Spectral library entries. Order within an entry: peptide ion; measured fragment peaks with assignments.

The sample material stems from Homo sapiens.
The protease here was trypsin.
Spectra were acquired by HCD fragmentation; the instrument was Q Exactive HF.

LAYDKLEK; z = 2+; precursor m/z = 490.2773
101.071;34 102.055;43[imm E] 120.081;19 129.066;18 129.102;64[y1-H2O]
130.086;35[y1-NH3] 136.076;86[imm Y] 140.071;39 147.113;67[y1] 157.133;78[a2]
173.092;31 173.128;43 175.119;25 185.092;36 185.128;43[b2]
186.122;18 201.087;54 201.123;26 203.102;28 204.134;100
213.086;29 235.108;20 238.118;26 244.165;20 257.123;17
272.123;19 317.218;56 376.705;44 389.238;19[y3] 398.215;21[y6^2+]
413.166;24 480.283;43 484.203;19 551.318;74 662.349;33
680.362;40 751.399;46 778.370;25 795.425;52[y6] 866.463;38[y7]
Est. probability: 95%